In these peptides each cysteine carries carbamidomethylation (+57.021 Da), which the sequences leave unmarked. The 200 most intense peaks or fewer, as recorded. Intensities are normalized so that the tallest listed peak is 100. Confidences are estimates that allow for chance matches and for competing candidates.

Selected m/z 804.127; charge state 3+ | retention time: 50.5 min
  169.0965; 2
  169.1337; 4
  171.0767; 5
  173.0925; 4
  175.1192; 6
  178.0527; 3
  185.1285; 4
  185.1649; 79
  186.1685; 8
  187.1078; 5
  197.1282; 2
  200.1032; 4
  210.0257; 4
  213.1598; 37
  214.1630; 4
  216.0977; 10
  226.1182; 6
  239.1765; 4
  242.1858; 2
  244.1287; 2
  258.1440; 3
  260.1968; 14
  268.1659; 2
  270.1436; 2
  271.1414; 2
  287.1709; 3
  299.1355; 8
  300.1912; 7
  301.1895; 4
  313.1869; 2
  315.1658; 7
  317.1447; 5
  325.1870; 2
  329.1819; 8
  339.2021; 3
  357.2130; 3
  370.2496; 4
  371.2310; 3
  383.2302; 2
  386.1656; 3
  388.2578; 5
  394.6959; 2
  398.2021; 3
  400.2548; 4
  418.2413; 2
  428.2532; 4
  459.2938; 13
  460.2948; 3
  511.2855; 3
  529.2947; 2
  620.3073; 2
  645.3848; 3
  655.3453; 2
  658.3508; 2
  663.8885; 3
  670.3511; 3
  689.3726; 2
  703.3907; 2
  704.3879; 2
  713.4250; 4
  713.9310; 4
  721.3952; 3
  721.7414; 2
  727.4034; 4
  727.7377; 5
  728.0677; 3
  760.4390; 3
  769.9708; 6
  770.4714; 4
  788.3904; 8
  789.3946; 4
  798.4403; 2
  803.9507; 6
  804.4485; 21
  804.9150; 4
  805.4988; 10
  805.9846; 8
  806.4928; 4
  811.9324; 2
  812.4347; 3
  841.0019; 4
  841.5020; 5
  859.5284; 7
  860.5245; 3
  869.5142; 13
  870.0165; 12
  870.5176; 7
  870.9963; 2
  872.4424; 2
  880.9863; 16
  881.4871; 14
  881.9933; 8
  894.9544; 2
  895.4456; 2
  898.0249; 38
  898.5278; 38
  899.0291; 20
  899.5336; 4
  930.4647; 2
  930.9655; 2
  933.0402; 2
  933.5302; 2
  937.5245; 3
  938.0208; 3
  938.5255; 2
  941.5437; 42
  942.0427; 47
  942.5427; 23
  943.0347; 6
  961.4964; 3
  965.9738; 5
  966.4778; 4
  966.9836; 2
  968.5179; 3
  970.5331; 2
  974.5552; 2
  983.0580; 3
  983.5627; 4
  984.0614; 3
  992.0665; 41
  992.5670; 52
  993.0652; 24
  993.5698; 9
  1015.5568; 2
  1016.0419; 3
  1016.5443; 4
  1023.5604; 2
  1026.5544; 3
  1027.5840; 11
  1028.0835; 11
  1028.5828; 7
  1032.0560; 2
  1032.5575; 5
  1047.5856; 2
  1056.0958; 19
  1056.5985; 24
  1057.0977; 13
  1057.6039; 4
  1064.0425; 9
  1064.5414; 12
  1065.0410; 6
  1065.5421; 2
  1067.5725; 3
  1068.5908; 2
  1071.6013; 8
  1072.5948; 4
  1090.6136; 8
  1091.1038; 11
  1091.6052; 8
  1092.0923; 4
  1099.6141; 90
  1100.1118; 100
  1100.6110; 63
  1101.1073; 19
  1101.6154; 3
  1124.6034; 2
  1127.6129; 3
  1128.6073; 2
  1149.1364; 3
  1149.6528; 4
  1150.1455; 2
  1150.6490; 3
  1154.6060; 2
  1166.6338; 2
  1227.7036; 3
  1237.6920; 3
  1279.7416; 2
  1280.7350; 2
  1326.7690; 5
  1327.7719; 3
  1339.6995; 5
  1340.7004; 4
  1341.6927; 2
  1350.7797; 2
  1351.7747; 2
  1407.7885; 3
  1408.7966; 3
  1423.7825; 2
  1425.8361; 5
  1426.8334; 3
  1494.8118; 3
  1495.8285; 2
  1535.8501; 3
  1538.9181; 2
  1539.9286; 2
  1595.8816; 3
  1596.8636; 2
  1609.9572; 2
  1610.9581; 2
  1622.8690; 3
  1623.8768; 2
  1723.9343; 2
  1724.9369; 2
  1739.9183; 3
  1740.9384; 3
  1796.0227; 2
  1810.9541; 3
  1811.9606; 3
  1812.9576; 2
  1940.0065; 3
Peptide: IVSGATSGGAALVVRPDITSVAQLK (confidence 99%)
Modifications: none
Molecular formula: C105H184N30O34
Theoretical neutral mass: 2409.3591 Da
Order not shown by the fragments: I18-T19, S20-V21, L24-K25
Fragment ions:
ion	m/z
y2	260.1968
y3	388.2578
y4	459.2938
y6	645.3848
y8	859.5284
y9	974.5552
y10	1071.6013
y11	1227.7036
y12	1326.7690
y12^2+	663.8885
y13	1425.8361
y13^2+	713.4250
y14	1538.9181
y14^2+	769.9708
y15	1609.9572
y16^2+	841.0019
y17^2+	869.5142
y18^2+	898.0249
y19^2+	941.5437
y20^2+	992.0665
y21^2+	1027.5840
y22^2+	1056.0958
y23^2+	1099.6141
y24^2+	1149.1364
b2	213.1598
b3	300.1912
b4	357.2130
b5	428.2532
b6	529.2947
b11	872.4424
y2-18	242.1858
y3-17	371.2310
y8-18	841.5020
y13-17	1408.7966
y19-17^2+	933.0402
y20-18^2+	983.0580
y22-17^2+	1047.5856
y23-18^2+	1090.6136
b4-18	339.2021
b6-18	511.2855
b8-18	655.3453
b23-17^2+	1067.5725
a2	185.1649
a5	400.2548
parent-17^3+	798.4403
int. VS-18	169.0965
int. AT	173.0925
int. AL	185.1285
int. VS	187.1078
int. AQ	200.1032
int. SGA	216.0977
int. VSG-18	226.1182
int. VSG	244.1287
int. SVA	258.1440
int. AQL	313.1869
int. VSGA	315.1658
int. SGAT	317.1447
a2 isotope	186.1685
b2 isotope	214.1630
y4 isotope	460.2948
y13^2+ isotope	713.9310
y14^2+ isotope	770.4714
y8 isotope	860.5245
y17^2+ isotope	870.0165
y17^2+ 2nd isotope	870.5176
y18^2+ isotope	898.5278
y18^2+ 2nd isotope	899.0291
y18^2+ 3rd isotope	899.5336
y19^2+ isotope	942.0427
y19^2+ 2nd isotope	942.5427
y20-18^2+ isotope	983.5627
y20-18^2+ 2nd isotope	984.0614
y20^2+ isotope	992.5670
y20^2+ 2nd isotope	993.0652
y20^2+ 3rd isotope	993.5698
y21^2+ isotope	1028.0835
y21^2+ 2nd isotope	1028.5828
y22^2+ isotope	1056.5985
y22^2+ 2nd isotope	1057.0977
y22^2+ 3rd isotope	1057.6039
y23^2+ isotope	1100.1118
y23^2+ 2nd isotope	1100.6110
y23^2+ 3rd isotope	1101.1073
y12 isotope	1327.7719
y13 isotope	1426.8334
y14 isotope	1539.9286
y15 isotope	1610.9581

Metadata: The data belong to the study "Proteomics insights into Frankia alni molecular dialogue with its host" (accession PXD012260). The sample material stems from Frankia alni ACN14a. Proteolysis: trypsin. Data acquired on Q Exactive.